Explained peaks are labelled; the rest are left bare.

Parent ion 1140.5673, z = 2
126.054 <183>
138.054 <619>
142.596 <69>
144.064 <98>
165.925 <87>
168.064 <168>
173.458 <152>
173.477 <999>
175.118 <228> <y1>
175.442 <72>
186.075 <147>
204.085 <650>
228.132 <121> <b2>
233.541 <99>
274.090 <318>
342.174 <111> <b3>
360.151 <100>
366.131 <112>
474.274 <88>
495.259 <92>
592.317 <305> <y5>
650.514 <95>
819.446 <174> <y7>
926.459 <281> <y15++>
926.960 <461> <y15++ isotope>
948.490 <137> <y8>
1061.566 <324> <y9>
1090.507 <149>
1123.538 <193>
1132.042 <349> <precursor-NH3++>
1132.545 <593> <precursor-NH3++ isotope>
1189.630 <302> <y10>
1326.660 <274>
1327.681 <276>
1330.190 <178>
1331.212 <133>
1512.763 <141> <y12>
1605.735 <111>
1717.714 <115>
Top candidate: INNSPQNWHQLENIGNFVR (99%)
Modifications: none
Formula: C100H150N32O30
Calculated mass: 2279.1196 Da
Cleavages seen: 10 of 18
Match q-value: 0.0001
Precursor neutral mass: 2279.120 Da

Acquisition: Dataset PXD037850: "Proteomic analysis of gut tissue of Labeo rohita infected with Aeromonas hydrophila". Origin (species): Labeo rohita. Sample conditions: material: intestine tissue; treatment: vehicle (PBS injection); time: 48 hours post infection. Cleavage enzyme: trypsin. Note that the data were acquired on Orbitrap Fusion with HCD fragmentation.